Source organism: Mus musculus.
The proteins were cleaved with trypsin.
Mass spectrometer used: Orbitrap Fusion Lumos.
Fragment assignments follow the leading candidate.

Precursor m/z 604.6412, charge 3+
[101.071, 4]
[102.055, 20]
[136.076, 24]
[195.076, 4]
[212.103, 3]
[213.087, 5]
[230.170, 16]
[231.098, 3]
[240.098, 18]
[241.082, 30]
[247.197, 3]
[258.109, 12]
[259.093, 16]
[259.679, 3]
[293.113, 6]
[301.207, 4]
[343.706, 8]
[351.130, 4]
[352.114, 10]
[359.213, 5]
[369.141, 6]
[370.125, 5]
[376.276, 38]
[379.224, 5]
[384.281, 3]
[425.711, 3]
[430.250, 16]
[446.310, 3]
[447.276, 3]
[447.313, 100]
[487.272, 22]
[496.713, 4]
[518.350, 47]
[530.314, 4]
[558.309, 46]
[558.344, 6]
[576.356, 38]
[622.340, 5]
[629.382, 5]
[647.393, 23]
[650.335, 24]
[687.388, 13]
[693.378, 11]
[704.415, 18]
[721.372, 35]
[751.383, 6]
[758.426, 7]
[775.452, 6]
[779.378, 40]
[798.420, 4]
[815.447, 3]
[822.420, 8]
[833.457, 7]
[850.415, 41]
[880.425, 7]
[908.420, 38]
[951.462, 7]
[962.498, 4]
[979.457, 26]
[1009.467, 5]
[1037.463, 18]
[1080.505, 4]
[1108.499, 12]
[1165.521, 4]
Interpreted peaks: 447.313: y2 | 518.350: y3 | 259.679: y3^2 | 647.393: y4 | 775.452: y5 | 359.213: b1 | 487.272: b2 | 650.335: b3 | 779.378: b4 | 908.420: b5 | 1037.463: b6 | 1165.521: b7 | 629.382: y4-H2O | 758.426: y5-NH3 | 379.224: y5-H2O^2 | 622.340: a3 | 751.383: a4 | 880.425: a5 | 1009.467: a6 | 231.098: internal EE-CO | 240.098: internal EQ-H2O | 241.082: internal EE-H2O | 258.109: internal EQ | 259.093: internal EE | 293.113: internal YE | 558.344: internal EAK[TMT6plex] | 101.071: immonium Q | 102.055: immonium E | 136.076: immonium Y | 230.170: intact tag
Best hit: [TMT6plex]-EQYEEEQEAK[TMT6plex]A
Reliability: near certain, 99%
PTMs: a TMT 6/10/11-plex tag on the N-terminus and a TMT 6/10/11-plex tag on K10
Elemental formula: C72[13C]8H124N16[15N]2O29
Monoisotopic mass: 1810.8991 Da
Precursor mass error: +1.5 ppm
Measured neutral mass: 1810.902 Da
Specificity: one end was not made by the enzyme
Stretches of unproven order: K10-A11